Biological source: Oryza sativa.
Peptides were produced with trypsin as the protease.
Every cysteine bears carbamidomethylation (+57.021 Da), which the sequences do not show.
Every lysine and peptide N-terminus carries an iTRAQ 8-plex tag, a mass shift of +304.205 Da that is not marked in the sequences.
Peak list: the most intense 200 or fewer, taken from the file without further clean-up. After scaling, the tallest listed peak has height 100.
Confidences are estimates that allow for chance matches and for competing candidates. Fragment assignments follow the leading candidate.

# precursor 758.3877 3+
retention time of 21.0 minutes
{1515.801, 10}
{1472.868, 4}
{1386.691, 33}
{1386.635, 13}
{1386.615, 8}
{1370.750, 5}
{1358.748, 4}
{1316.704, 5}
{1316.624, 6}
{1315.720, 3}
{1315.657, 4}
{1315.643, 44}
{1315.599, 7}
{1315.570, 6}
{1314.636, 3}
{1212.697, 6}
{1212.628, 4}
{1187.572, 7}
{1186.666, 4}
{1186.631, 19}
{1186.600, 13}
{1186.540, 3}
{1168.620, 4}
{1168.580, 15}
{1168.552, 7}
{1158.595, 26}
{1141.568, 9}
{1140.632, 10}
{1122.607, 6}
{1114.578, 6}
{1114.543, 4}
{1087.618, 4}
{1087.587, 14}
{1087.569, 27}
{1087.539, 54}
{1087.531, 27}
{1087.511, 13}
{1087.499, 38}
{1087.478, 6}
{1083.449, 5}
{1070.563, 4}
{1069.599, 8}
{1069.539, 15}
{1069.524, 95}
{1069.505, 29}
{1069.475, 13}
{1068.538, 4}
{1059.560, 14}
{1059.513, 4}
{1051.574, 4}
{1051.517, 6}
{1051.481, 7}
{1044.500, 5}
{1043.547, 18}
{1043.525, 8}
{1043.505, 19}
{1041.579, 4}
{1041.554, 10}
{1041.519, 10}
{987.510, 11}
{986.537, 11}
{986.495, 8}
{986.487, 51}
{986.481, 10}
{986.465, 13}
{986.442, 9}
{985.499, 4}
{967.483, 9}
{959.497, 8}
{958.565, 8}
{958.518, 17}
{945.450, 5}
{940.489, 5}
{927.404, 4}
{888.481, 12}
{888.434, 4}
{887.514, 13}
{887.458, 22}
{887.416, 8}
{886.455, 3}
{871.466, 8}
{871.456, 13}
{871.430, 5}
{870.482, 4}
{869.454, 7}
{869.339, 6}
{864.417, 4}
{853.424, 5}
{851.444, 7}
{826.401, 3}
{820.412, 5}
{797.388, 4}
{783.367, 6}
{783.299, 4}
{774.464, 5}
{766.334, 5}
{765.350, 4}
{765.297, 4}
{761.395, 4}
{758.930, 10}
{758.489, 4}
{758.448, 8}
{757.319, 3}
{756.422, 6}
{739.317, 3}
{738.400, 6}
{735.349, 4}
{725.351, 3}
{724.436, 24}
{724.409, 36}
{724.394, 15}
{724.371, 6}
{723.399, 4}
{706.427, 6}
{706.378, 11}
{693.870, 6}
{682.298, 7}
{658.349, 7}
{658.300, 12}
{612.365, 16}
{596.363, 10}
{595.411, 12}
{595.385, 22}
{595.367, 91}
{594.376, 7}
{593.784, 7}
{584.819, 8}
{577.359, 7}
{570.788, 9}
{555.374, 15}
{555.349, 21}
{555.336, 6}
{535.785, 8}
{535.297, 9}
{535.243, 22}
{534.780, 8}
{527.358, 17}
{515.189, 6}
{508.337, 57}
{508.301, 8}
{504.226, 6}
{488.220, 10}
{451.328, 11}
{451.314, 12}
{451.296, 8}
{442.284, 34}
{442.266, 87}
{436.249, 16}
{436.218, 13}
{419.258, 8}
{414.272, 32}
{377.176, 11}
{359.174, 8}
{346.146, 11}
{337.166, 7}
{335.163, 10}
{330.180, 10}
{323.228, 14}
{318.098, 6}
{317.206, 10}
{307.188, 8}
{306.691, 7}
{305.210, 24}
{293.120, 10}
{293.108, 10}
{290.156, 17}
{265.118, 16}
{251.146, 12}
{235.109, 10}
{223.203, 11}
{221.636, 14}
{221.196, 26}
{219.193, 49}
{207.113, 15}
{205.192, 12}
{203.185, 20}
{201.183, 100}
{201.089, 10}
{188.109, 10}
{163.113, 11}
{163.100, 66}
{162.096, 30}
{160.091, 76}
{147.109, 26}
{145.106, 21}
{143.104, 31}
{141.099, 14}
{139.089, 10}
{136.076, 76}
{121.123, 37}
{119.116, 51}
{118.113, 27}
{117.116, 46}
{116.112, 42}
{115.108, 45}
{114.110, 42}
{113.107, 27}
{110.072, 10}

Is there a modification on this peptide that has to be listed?
No modification to report.

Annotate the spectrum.
y1 at 451.314, y2 at 508.337, y3 at 595.367, y4 at 724.409, y6 at 958.518, y7 at 1087.569, y8 at 1186.631, b1 at 442.266, b1++ at 221.636, b2 at 555.349, b3 at 612.365, b3++ at 306.691, b5 at 756.422, b6 at 871.456, b7 at 986.487, b8 at 1087.531, b9 at 1186.600, b10 at 1315.643, b11 at 1386.691, y3-H2O at 577.359, y5-H2O at 869.454, y6-H2O at 940.489, y7-H2O at 1069.539, y8-H2O at 1168.620, y8-H2O++ at 584.819, b3-H2O at 594.376, b8-H2O at 1069.524, b9-H2O at 1168.580, a1 at 414.272, a2 at 527.358, H immonium at 110.072, Y immonium at 136.076, cleaved tag at 305.210, reporter at 113.107, reporter at 114.110, reporter at 115.108, reporter at 116.112, reporter at 117.116, reporter at 118.113, reporter at 119.116

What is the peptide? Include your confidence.
HLGGSDDTVEAYESGK, 99%

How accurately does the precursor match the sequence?
theoretical_mz=758.3884; error=-0.9 ppm.

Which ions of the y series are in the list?
y1, y2, y3, y4, y6, y7 and y8.

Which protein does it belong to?
Glutaredoxin-C8 (GRXC8, Q0DAE4), residues 108 to 123; the same sequence is also encoded elsewhere (other genes: 1).

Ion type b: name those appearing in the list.
b1, b2, b3, b5, b6, b7, b8, b9, b10 and b11.